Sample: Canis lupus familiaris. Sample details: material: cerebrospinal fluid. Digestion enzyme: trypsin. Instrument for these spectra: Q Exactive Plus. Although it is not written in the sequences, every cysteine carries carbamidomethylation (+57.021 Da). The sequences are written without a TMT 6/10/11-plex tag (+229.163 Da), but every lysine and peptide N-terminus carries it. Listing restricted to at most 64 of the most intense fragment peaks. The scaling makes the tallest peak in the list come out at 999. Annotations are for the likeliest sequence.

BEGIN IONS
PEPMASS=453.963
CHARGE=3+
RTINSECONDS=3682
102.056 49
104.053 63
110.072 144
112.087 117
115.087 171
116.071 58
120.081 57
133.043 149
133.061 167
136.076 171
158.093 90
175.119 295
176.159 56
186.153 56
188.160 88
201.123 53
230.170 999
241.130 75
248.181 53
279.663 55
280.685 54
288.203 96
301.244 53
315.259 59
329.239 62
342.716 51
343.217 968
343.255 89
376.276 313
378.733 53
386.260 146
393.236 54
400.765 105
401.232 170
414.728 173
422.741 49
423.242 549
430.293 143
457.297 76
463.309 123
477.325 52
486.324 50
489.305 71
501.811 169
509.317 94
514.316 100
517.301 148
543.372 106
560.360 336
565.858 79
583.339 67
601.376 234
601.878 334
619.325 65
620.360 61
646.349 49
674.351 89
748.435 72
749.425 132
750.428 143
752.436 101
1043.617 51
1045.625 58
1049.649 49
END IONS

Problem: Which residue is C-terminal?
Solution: It is lysine (K).

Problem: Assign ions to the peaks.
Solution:
* 112.087 = Imm-R-NH3
* 230.170 = tag ion
* 280.685 = y3 2+
* 315.259 = a1
* 343.255 = b1
* 376.276 = y1
* 400.765 = b5 2+
* 463.309 = y2
* 509.317 = y7 2+
* 543.372 = b3
* 560.360 = y3

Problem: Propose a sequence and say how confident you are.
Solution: ISITRPSK
Probability: 0.99

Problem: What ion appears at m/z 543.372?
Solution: m/z 543.372 corresponds to b3, i.e. the first 3 residues (ISI), charge 1+.